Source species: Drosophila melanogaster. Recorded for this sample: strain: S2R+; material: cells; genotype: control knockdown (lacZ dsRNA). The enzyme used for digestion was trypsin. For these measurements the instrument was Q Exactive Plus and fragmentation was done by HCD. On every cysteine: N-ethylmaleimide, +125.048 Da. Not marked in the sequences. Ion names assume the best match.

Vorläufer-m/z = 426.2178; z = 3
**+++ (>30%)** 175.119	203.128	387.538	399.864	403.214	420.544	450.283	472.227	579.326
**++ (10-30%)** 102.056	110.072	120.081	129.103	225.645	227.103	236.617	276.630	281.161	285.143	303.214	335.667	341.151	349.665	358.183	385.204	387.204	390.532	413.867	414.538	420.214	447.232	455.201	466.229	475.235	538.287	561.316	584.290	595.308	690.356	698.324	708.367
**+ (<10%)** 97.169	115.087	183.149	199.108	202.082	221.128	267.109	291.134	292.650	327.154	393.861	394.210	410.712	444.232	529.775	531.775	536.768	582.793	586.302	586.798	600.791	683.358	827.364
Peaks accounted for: 102.056 is immonium E, 120.081 is immonium F, 175.119 is y1, 199.108 is PE-CO internal, 202.082 is b2, 225.645 is y3(2+), 227.103 is PE internal, 236.617 is b4(2+), 276.630 is b5-NH3(2+), 281.161 is y4-H2O(2+), 285.143 is b5(2+), 303.214 is y2, 349.665 is b6(2+), 358.183 is b3, 394.210 is y6-H2O(2+), 403.214 is y6(2+), 420.214 is p-H2O(3+), 420.544 is p-NH3(3+), 444.232 is a4, 450.283 is y3, 455.201 is b4-NH3, 472.227 is b4, 529.775 is y8-NH3(2+), 538.287 is y8(2+), 561.316 is y4-H2O, 579.326 is y4, 586.302 is y9-H2O(2+), 586.798 is y9-NH3(2+), 595.308 is y9(2+), 690.356 is y5-H2O, 698.324 is b6, 708.367 is y5, 827.364 is b7
Sequences that fit:
1. SNRNPEEFKR 0.99
Formula: C53H85N19O18
Theoretical neutral mass: 1275.6320 Da
Intensity explained: 60%
Species: Drosophila melanogaster
Neutral mass: 1275.632 Da
Stretches of unproven order: none